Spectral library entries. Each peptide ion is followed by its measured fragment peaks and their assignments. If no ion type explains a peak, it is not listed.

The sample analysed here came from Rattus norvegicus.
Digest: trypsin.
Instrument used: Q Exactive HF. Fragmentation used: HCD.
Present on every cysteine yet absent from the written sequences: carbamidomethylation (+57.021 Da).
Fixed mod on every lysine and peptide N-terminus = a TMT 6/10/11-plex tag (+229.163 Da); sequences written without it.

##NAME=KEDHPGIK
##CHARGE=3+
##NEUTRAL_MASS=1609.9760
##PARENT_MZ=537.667
#ProductMz|abundance|assignment
110.072|14|immonium H
230.171|21|tag ion
322.221|13|y4++
376.276|20|y1
416.253|100|b3++
484.783|24|b4++
489.364|6|y2
531.666|8|precursor-H2O+++
546.381|23|y3
561.815|4|b6++
643.436|43|y4
780.494|14|y5
831.499|11|b3
968.557|8|b4
Conf.: secure

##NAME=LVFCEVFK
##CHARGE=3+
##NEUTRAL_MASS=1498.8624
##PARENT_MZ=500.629
#ProductMz|abundance|assignment
102.056|23|immonium E
120.081|52|immonium F
133.043|21|immonium C(cam)
230.171|23|tag ion
262.176|4|y2++
290.080|7|int(CE)
315.259|3|a1
343.255|14|b1
376.276|57|y1
442.324|39|b2
523.345|100|y2
589.392|36|b3
622.414|19|y3
721.432|5|a4
749.424|16|b4
751.452|8|y4
850.472|9|a5
878.465|35|b5
977.542|3|b6
Conf.: secure

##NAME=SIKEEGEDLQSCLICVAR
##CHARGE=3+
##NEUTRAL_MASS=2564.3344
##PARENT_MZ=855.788
#ProductMz|abundance|assignment
175.119|33|y1
230.170|49|tag ion
317.203|31|b1
458.797|13|b4++
505.254|14|y4
523.320|26|b5++
616.352|19|b7++
618.341|11|y5
673.866|100|b8++
730.409|23|b9++
794.439|33|b10++
849.792|29|precursor-H2O+++
850.117|52|precursor-NH3+++
891.452|12|y7
917.966|13|b12++
974.514|14|b13++
978.487|31|y8
1031.063|10|b14++
1106.549|17|y9
1219.629|31|y10
Conf.: secure